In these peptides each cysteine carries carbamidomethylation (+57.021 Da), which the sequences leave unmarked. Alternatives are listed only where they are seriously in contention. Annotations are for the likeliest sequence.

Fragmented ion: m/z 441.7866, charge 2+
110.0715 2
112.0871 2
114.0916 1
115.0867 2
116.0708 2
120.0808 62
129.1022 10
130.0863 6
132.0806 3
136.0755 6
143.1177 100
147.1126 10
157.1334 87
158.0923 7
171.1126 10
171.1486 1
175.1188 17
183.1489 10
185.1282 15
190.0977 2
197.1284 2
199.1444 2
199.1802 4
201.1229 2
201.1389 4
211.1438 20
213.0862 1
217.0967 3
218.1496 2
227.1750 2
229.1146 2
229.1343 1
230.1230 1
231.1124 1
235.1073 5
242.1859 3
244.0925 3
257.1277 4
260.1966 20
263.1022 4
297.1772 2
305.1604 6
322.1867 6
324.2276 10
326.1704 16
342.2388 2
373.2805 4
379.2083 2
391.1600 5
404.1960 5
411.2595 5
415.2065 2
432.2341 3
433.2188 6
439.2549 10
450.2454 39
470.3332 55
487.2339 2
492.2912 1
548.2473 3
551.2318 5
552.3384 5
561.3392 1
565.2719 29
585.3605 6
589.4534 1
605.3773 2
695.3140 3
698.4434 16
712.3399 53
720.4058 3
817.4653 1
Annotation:
| m/z | ion |
|---|---|
| 129.1022 | y1-H2O |
| 130.0863 | y1-NH3 |
| 147.1126 | y1 |
| 157.1334 | a2 |
| 185.1282 | b2 |
| 242.1859 | y2-H2O |
| 260.1966 | y2 |
| 324.2276 | int. PLL |
| 326.1704 | int. LDP |
| 373.2805 | y3 |
| 439.2549 | int. ILDP |
| 470.3332 | y4 |
| 585.3605 | y5 |
| 698.4434 | y6 |
Sequence: AILDPLLK
Certainty: almost certain, 99%
Calculated monoisotopic mass: 881.5586 Da | Explained intensity: 36% | Bonds covered: 6 of 7 | Measured neutral mass: 881.559 Da | Cleavage: one end was not made by the enzyme | Residues whose order the peaks leave open: A1-I2

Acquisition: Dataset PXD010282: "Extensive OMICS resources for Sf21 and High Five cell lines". The study covers Spodoptera frugiperda and Trichoplusia ni. Recorded for this sample: strain: Sf21; material: cells; extract: tryptic peptides, high pH reversed-phase prefractionated; method: MaxQuant Andromeda peak list, HCD FTMS. Digestion: trypsin. The software merged each recognised isotope cluster into one peak at charge 1.